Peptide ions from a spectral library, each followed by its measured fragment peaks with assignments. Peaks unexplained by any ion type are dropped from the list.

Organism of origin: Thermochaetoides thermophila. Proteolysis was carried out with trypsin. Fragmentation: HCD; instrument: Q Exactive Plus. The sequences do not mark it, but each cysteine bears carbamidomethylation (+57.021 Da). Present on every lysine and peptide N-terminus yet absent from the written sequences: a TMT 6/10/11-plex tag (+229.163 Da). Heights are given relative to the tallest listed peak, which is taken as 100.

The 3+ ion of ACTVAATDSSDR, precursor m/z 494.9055
115.086 5% = internal AA-CO
143.081 5% = internal AA
158.092 6% = y1-NH3+
173.092 4% = internal AT
175.118 28% = y1+
217.081 6% = internal TD
230.170 12% = cleaved tag
273.118 6% = y2-NH3+
301.206 11% = b1+
367.157 4% = y7-H2O++
377.176 8% = y3+
402.677 4% = y8-H2O++
446.198 3% = y4-H2O+
461.237 36% = b2+
464.208 60% = y4+
534.289 18% = a3+
544.274 31% = b3-H2O+
562.284 100% = b3+
579.235 40% = y5+
633.359 13% = a4+
643.342 5% = b4-H2O+
661.353 53% = b4+
680.283 45% = y6+
732.390 44% = b5+
733.310 12% = y7-H2O+
751.320 41% = y7+
803.426 11% = b6+
804.348 23% = y8-H2O+
822.357 67% = y8+
Est. probability: 99%

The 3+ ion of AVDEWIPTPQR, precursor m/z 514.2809
159.091 25% = imm W
171.112 6% = internal PT-CO
175.119 6% = y1+
199.107 4% = internal PT
200.618 2% = y3++
226.118 3% = internal PQ
230.170 2% = cleaved tag
273.212 1% = a1+
299.668 10% = y5++
301.206 3% = b1+
383.202 9% = y3-NH3+
400.229 22% = y3+
400.273 4% = b2+
484.248 1% = y4-NH3+
501.277 6% = y4+
580.319 11% = y5-H2O+
598.329 100% = y5+
616.349 8% = a4+
644.344 70% = b4+
711.414 3% = y6+
802.429 19% = a5+
830.423 51% = b5+
915.513 2% = a6+
943.506 5% = b6+
Est. probability: 99%

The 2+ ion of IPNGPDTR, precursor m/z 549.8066
112.087 2% = imm R-NH3
158.092 2% = y1-NH3+
175.119 11% = y1+
212.103 3% = internal PN
230.170 39% = cleaved tag
259.139 4% = y2-NH3+
269.123 1% = internal PNG
276.166 100% = y2+
315.258 29% = a1+
343.253 47% = b1+
471.217 2% = y4-NH3+
481.203 13% = internal PNGPD
528.239 2% = y5-NH3+
540.803 3% = prec-H2O++
541.296 5% = prec-NH3++
545.266 3% = y5+
554.348 4% = b3+
611.371 6% = b4+
659.311 2% = y6+
739.336 5% = y7-NH3+
756.362 73% = y7+
806.421 2% = b6-NH3+
823.450 52% = b6+
Est. probability: 99%

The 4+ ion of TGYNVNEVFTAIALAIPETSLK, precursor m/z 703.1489
120.080 7% = imm F
157.133 3% = internal AI-CO
185.128 6% = internal AI
199.107 7% = internal PE-CO
226.081 3% = internal NE-H2O
227.102 12% = internal PE
230.170 5% = cleaved tag
244.092 8% = internal NE
256.165 8% = internal AIA
328.148 5% = internal PET
343.161 3% = internal VNE
357.212 3% = internal TAIA
369.249 6% = internal AIAL
376.274 25% = y1+
443.265 9% = y6-H2O++
452.269 25% = y6++
489.358 15% = y2+
551.302 9% = b3+
576.391 18% = y3+
665.344 36% = b4+
677.438 27% = y4+
736.419 4% = a5+
764.412 26% = b5+
788.471 3% = y5-H2O+
806.484 9% = y5+
878.455 11% = b6+
885.522 8% = y6-H2O+
903.533 100% = y6+
979.503 3% = a7+
1007.497 36% = b7+
1016.618 7% = y7+
1087.651 5% = y8+
1106.565 18% = b8+
1253.635 5% = b9+
1425.714 3% = b11+
Est. probability: 99%